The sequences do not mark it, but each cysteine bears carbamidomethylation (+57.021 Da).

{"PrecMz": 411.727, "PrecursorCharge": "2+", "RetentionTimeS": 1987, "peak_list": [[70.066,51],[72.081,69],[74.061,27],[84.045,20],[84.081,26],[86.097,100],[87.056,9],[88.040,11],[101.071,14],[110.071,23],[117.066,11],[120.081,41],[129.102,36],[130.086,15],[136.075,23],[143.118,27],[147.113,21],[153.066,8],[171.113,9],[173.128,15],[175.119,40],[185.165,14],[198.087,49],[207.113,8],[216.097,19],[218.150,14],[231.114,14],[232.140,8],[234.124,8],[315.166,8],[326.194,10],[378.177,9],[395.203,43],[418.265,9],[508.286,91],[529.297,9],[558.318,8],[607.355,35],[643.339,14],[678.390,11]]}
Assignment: GSAVIYGR
Posterior probability: 99%
Matched intensity: 56%
Cleavages seen: 6 of 7
Protein: Acetoacetyl-CoA synthase (RAM_01385, A0A9R0NQI6)
Position in protein: 519-526
Measured neutral mass: 821.439 Da
Residues whose order the peaks leave open: G1-S2
Fragment annotation: {"Imm-V": 72.08, "Imm-L/I": 86.10, "a2": 117.07, "Imm-Y": 136.08, "int. AV-CO": 143.12, "int. AV": 171.11, "y1": 175.12, "b3-H2O": 198.09, "b3": 216.10, "y2": 232.14, "b4": 315.17, "y3-NH3": 378.18, "y3": 395.20, "y4": 508.29, "y5": 607.36, "y6": 678.39}

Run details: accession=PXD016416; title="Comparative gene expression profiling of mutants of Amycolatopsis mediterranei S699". Species sampled: Amycolatopsis mediterranei S699. Proteolysis: trypsin. Analysis was carried out on Q Exactive.